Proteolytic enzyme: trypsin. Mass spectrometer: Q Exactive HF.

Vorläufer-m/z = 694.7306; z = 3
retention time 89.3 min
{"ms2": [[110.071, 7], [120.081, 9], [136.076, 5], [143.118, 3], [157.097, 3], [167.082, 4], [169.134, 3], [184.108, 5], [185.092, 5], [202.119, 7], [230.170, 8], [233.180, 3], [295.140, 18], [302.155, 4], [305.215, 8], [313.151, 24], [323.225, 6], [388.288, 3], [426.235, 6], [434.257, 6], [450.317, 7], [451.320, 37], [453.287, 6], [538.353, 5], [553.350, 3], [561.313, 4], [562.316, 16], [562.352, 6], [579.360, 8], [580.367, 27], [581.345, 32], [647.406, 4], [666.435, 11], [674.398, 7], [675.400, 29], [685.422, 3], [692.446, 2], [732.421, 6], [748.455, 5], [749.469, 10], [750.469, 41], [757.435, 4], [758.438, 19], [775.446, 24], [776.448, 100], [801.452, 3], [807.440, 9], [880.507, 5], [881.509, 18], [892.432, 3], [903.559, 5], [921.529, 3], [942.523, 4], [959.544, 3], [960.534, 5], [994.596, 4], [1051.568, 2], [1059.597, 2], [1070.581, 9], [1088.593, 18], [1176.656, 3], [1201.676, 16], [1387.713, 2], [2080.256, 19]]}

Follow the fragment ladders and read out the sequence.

A precursor at m/z 694.7306 with charge 3+ means a neutral mass of 2081.170 Da.

y series, read from the C-terminus, beginning at water plus a proton (19.018):
y1 451.320: +432.302 = K(+304.21)
y2 580.367: +129.047 = E
y4 750.469: +170.102 = a gap, perhaps A + V, or G + L/I
y5 881.509: +131.040 = M
y6 994.596: +113.087 = L/I
From: last y ion; to: whole peptide (MH+); difference: 1087.58 = a gap, not read here

b series, read from the N-terminus, starting from a proton (1.007):
b1 434.257: +433.250 = E with the terminal +304.21
b2 562.316: +128.059 = Q
b3 675.400: +113.084 = L/I
b4 776.448: +101.048 = T
b6 960.534: +184.086 = a gap, perhaps P + S
b7 1088.593: +128.059 = Q
b8 1201.676: +113.083 = L/I

That gives [TMTpro]-EQLT(184.086 Da)QLM(170.102 Da)EK[TMTpro]; these steps do not settle the rest. Any L could be I.

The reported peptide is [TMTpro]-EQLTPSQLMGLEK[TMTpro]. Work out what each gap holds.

184.086 Da is PS, whose residues add up to 184.085.
170.102 Da is GL, whose residues add up to 170.106.
Total: 2081.169 Da calculated, 2081.170 Da from the precursor.

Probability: 99%
Fragment annotation: 157.097 is PS-28 internal | 167.082 is PS-18 internal | 185.092 is PS internal | 295.140 is PSQ-18 internal | 302.155 is LMG internal | 305.215 is cleaved tag | 313.151 is PSQ internal | 426.235 is PSQL internal | 434.257 is b1 | 451.320 is y1 | 562.316 is b2 | 562.352 is y2-18 | 580.367 is y2 | 647.406 is a3 | 675.400 is b3 | 748.455 is a4 | 750.469 is y4 | 758.438 is b4-18 | 776.448 is b4 | 881.509 is y5 | 942.523 is b6-18 | 960.534 is b6 | 994.596 is y6 | 1070.581 is b7-18 | 1088.593 is b7 | 1201.676 is b8